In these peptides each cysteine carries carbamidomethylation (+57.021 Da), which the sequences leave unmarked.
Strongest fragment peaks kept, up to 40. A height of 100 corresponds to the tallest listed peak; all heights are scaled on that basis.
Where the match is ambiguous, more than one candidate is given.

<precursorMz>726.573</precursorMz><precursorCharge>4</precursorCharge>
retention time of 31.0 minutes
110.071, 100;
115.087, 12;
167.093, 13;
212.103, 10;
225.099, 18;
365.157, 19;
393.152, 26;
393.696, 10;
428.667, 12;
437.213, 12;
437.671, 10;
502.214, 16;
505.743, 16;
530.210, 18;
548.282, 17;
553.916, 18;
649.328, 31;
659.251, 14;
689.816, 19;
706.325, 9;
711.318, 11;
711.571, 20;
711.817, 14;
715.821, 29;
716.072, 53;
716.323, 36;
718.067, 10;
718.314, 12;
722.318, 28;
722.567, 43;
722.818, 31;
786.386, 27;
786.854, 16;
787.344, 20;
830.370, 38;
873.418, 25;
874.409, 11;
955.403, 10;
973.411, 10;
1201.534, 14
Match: (-17.03)-QGSHHEQSVDRSGHSGSHHSHTTSQGR [0.99]
PTMs: cyclisation to pyroglutamate on the N-terminus
Elemental formula: C114H171N47O44
Calculated mass: 2902.2588 Da
Share of listed intensity explained: 68%
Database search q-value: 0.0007
Observed mass: 2902.263 Da
Annotated peaks: 548.282 (y5) | 649.328 (y6) | 786.386 (y7) | 393.696 (y7^2) | 873.418 (y8) | 437.213 (y8^2) | 505.743 (y9^2) | 689.816 (y13^2) | 786.854 (y15^2) | 830.370 (y16^2) | 553.916 (y16^3) | 706.325 (y20^3) | 393.152 (b4) | 530.210 (b5) | 659.251 (b6) | 973.411 (b9) | 428.667 (b8-H2O^2) | 955.403 (b9-H2O) | 365.157 (a4) | 502.214 (a5) | 722.318 (precursor-NH3^4) | 225.099 (internal SH) | 110.071 (immonium H) | 722.567 (precursor-NH3^4+i) | 722.818 (precursor-NH3^4+2i)

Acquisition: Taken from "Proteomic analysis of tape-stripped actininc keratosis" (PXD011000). The sample is from Homo sapiens. Sample conditions: material: skin stratum corneum (tape strip); clinical group: normal skin. The sample was digested using trypsin. These are HCD spectra acquired on Q Exactive.